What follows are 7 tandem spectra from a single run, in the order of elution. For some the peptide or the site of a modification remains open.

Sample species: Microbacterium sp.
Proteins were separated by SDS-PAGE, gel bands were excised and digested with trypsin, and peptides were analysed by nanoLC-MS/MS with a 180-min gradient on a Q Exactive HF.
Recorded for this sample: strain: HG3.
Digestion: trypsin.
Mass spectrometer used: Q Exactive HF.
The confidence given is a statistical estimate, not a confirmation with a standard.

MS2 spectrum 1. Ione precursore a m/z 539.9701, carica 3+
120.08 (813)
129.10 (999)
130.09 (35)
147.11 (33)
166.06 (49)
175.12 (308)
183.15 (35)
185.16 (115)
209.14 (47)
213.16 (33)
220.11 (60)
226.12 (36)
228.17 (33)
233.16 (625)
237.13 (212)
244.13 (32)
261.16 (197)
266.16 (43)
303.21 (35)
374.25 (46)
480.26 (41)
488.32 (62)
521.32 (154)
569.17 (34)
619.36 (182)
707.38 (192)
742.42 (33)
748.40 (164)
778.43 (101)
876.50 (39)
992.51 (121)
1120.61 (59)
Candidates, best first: {"FIVHKDVAGEFAKR via the M+1 peak": 0.99}
Molecular formula: C75H117N21O19 | Matched intensity: 64% | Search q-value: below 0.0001 | Measured neutral mass: 1616.888 Da (M+1 peak) | Residues whose order the peaks leave open: F1-I2, V3-H4, D6-V7, G9-E10
Ions assigned: Imm-F (120.08), y1 (175.12), IV-CO internal (185.16), VH-CO internal (209.14), IV internal (213.16), a2 (233.16), VH internal (237.13), KD internal (244.13), b2 (261.16), HK internal (266.16), y2 (303.21), y3 (374.25), VHKD internal (480.26), y4 (521.32), y6 (707.38), y7 (778.43), y9 (992.51), y10 (1120.61)

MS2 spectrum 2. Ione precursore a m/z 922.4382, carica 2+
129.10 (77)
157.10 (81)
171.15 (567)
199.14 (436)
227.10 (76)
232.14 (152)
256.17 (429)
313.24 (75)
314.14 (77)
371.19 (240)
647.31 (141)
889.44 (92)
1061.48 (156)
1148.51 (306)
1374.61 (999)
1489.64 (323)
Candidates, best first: {"VVGVDPESGDEITAQN[+0.9840]GR": 0.95}
Molecular formula: C75H122N22O32 | Precursor mass error: +1.2 ppm | Matched intensity: 96% | Measured neutral mass: 1842.862 Da | Residues whose order the peaks leave open: P6-E7, G9-D10, E11-I12, T13-N16, G17-R18
Ions assigned: VG-CO internal (129.10), VG internal (157.10), a2 (171.15), b2 (199.14), PE internal (227.10), y2 (232.14), b3 (256.17), VGVD internal (371.19), y6 (647.31), y8 (889.44), y10 (1061.48), y11 (1148.51), y13 (1374.61), y14 (1489.64)

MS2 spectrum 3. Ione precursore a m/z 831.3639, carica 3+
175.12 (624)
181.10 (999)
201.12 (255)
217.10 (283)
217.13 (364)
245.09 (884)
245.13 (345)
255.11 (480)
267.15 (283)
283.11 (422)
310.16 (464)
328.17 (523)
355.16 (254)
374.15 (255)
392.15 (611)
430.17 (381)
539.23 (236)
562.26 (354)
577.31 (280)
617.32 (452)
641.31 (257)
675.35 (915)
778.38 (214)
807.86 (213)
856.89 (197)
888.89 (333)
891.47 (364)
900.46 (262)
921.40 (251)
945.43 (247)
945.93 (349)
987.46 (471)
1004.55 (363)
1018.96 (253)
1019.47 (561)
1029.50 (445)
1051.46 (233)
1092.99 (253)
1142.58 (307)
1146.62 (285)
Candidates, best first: {"M[+15.9949]PFFLYSLEEMRC[+57.0215]DM[+31.9898]TAFR": 0.20, "M[+15.9949]PFFLYSLEEM[+31.9898]RC[+57.0215]DMTAFR": 0.10}
Measured neutral mass: 2491.070 Da
Ions assigned (best match): y1 (175.12), b2-CH4SO (181.10), a2 (217.10), b2 (245.09), b3-CH4SO (328.17), b3-H2O (374.15), b4 (539.23)

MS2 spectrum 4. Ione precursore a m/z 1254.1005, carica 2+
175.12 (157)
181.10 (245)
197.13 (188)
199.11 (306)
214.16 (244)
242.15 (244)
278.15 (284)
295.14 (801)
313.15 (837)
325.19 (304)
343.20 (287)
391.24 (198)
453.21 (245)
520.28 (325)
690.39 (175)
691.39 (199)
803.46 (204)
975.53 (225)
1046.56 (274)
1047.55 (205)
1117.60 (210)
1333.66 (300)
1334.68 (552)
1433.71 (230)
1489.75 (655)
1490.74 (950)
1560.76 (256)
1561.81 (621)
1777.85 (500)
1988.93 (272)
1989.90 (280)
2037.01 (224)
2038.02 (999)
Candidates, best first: {"ASPTNPYSEAGVDTAAGDLAVELMK": 0.99}
Molecular formula: C107H171N27O40S | Precursor mass error: -1.3 ppm | Matched intensity: 43% | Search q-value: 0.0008 | Measured neutral mass: 2506.186 Da | Cleavage: one end was not made by the enzyme | Residues whose order the peaks leave open: A1-N5, P6-E9, G11-V12, D13-T14, G17-D18, A20-V21, M24-K25
Ions assigned: y2 (278.15), PTN-H2O internal (295.14), PTN internal (313.15), y3 (391.24), b5-H2O (453.21), y4 (520.28), y6 (690.39), y7 (803.46), y9 (975.53), y10 (1046.56), y11 (1117.60), y13 (1333.66), y15 (1489.75), y16 (1560.76), y20 (2037.01)

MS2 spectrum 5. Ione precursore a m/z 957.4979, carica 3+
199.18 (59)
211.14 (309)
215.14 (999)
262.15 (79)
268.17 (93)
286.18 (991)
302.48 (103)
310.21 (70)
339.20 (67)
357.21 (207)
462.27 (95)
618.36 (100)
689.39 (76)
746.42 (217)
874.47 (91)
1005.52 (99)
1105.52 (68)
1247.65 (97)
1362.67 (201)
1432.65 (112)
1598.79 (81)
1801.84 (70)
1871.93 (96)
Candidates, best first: {"TIAAPIVNAFASDHVDELMQGAGVSLSR via the M+1 peak": 0.85}
Molecular formula: C124H201N35O41S | Matched intensity: 88% | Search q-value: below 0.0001 | Measured neutral mass: 2869.472 Da (M+1 peak) | Residues whose order the peaks leave open: T1-I2, P5-D13, H14-V15, E17-L18, G23-V24, S25-L26, S27-R28
Ions assigned: PI internal (211.14), b2 (215.14), y2 (262.15), b3-H2O (268.17), b3 (286.18), PIV internal (310.21), b4-H2O (339.20), b4 (357.21), y4 (462.27), y6 (618.36), y7 (689.39), y8 (746.42), y9 (874.47), y10 (1005.52), y12 (1247.65), y13 (1362.67), y15 (1598.79)

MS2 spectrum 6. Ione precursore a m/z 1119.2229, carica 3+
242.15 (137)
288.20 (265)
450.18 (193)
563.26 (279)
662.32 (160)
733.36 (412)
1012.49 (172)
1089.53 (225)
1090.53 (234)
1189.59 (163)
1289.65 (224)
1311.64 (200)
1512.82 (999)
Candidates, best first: {"GHGTGNDFIIIADPDAELDLTVEQVAVLC[+57.0215]DR via the M+2 peak": 0.90}
Molecular formula: C144H229N39O51S | Matched intensity: 57% | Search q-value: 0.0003 | Measured neutral mass: 3354.647 Da (M+2 peak) | Residues whose order the peaks leave open: G1-I10, I11-D13, P14-L20, T21-V22, E23-V25, C29-R31
Ions assigned: y3 (450.18), y4 (563.26), y5 (662.32), y6 (733.36), b10 (1012.49), y9 (1089.53), y9 isotope (1090.53), y11 (1289.65), b13 (1311.64)

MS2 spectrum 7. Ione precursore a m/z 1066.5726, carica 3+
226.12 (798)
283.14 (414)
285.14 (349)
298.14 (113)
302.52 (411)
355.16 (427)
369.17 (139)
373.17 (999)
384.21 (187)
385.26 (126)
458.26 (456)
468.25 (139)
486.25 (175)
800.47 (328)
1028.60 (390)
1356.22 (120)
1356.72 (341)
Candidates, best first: {"SEVGLPQGPLGSDVLASAYLVDIDQELVRR via the M+1 peak": 0.60}
Measured neutral mass: 3196.696 Da (M+1 peak)
Ions assigned: PQ internal (226.12), PQG internal (283.14), b3-H2O (298.14), b4-H2O (355.16), b4 (373.17), a5 (458.26), b5-H2O (468.25), b5 (486.25), y6 (800.47), y8 (1028.60), y25 2+ (1356.22), y25 2+ isotope (1356.72)